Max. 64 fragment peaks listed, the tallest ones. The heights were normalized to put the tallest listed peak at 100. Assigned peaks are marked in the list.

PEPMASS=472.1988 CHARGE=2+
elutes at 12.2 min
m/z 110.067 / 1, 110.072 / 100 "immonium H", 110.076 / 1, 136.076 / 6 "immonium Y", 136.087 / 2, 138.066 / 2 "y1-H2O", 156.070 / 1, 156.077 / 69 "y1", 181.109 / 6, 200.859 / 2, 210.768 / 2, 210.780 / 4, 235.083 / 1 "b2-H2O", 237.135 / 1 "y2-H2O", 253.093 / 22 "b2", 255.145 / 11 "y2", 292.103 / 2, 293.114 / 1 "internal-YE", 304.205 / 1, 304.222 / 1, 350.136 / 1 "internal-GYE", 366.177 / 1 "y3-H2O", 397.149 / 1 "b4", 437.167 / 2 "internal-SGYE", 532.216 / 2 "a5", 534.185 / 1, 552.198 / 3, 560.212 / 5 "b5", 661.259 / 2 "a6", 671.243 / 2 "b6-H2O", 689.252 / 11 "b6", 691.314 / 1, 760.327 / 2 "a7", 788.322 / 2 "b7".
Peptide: HDSGYEVH (firm)
Precursor mass error: -0.1 ppm; Protein match: Amyloid-beta precursor protein (APP, P05067); Residues: 677-684; Protein's organism: Homo sapiens; Measured neutral mass: 942.383 Da; Specificity: one end was not made by the enzyme; Order not fixed by the main ion series: H1-D2, S3-G4

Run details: Species of origin: Homo sapiens. The sample: material: brain microvessels; extract: tryptic peptides (FASP). Enzyme used for proteolysis: trypsin. MS instrument: Q Exactive HF | fragmentation: HCD.